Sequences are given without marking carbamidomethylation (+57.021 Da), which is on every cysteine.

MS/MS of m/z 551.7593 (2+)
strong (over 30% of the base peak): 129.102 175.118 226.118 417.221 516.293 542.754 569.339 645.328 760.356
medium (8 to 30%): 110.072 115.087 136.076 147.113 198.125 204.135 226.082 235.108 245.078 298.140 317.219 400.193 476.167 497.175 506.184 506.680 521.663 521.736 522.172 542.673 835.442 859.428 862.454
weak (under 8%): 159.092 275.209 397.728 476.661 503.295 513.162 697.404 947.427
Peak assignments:
y1 175.118
b2-18 226.082
y3-17 400.193
y3 417.221
y4 516.293
parent-18^2 542.754
y5 645.328
y6 760.356
y7 859.428
Best hit: QDVDEVNQR
Est. probability: 99%
Modified residues: none
Intensity explained: 35%
Cleavages seen: 6 of 8
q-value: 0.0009
Neutral mass: 1101.504 Da
Order not fixed by the main ion series: Q1-D2, N7-Q8

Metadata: Peptides were produced with trypsin as the protease. Instrument = Q Exactive.